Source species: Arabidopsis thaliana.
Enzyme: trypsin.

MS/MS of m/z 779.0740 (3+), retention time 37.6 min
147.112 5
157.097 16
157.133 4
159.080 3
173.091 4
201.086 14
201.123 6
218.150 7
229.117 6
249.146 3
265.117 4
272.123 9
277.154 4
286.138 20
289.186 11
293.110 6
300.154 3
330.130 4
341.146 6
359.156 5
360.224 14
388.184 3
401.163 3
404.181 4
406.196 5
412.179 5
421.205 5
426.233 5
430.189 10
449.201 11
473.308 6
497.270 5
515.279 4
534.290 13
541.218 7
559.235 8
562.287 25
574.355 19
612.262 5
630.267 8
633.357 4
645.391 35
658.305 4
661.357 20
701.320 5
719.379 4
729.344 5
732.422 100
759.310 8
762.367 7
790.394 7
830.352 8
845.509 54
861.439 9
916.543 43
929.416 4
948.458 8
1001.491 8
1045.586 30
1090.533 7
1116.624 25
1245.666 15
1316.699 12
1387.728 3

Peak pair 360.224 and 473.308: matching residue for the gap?
The gap equals 113.084 and corresponds to leucine or isoleucine (L/I), which has a residue mass of 113.084.

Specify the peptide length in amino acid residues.
It contains 24 residues.

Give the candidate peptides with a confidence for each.
#1 GVEYLVEASAAEAEAISATLAAAK | 99%

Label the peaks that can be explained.
147.112 = y1; 157.097 = b2; 173.091 = int. AT; 201.086 = int. EA; 201.123 = y2-NH3; 218.150 = y2; 229.117 = int. VE; 265.117 = int. EY-CO; 272.123 = int. AAE; 277.154 = int. YL; 286.138 = b3; 289.186 = y3; 293.110 = int. EY; 300.154 = int. VEA; 330.130 = int. EAE; 359.156 = int. EASA; 360.224 = y4; 388.184 = int. EYL-H2O; 401.163 = int. AEAE; 406.196 = int. EYL; 421.205 = a4; 449.201 = b4; 473.308 = y5; 534.290 = a5; 562.287 = b5; 574.355 = y6; 633.357 = a6; 645.391 = y7; 661.357 = b6; 732.422 = y8; 790.394 = b7; 845.509 = y9; 861.439 = b8; 916.543 = y10; 948.458 = b9; 1001.491 = b10-H2O; 1045.586 = y11; 1090.533 = b11; 1116.624 = y12; 1245.666 = y13; 1316.699 = y14; 1387.728 = y15

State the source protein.
Serine/threonine-protein phosphatase BSL2 (BSL2, Q9SJF0), residues 534 to 557 (other genes whose proteins hold it: 6).

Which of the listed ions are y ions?
y1, y2, y3, y4, y5, y6, y7, y8, y9, y10, y11, y12, y13, y14 and y15.

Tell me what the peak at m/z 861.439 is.
m/z: 861.439 | Ion: b8 | Description: the first 8 residues (GVEYLVEA), charge 1+

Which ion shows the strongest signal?
m/z 732.422 is due to y8, that is, the last 8 residues (SATLAAAK), charge 1+.